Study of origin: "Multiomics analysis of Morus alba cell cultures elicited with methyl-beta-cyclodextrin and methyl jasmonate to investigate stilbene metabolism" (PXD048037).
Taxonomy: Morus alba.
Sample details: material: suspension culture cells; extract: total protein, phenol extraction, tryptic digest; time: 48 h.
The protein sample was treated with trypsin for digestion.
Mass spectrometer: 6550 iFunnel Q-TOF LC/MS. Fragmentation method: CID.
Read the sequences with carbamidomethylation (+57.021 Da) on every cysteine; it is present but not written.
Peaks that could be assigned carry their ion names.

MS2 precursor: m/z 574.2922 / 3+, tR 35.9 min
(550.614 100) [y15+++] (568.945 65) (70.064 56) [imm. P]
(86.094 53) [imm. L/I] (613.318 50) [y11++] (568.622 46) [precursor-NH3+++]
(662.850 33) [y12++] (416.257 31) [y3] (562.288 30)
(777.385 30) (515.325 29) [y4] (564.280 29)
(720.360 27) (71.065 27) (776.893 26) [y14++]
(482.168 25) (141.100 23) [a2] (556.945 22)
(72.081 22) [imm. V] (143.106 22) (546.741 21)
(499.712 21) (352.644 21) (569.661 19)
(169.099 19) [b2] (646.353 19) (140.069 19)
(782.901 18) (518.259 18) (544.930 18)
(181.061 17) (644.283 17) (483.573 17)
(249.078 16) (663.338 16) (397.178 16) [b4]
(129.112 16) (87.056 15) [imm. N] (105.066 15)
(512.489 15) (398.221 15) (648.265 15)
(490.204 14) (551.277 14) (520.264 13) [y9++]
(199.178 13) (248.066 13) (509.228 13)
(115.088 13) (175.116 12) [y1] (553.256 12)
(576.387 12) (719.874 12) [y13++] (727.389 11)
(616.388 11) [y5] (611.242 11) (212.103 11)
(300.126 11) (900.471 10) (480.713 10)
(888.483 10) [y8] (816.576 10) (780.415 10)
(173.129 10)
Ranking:
- APNNVSVEGSQTVIQR + a sodium ion in place of a proton (+21.982 Da) (site open) - high, 90%
Measured neutral mass: 1719.855 Da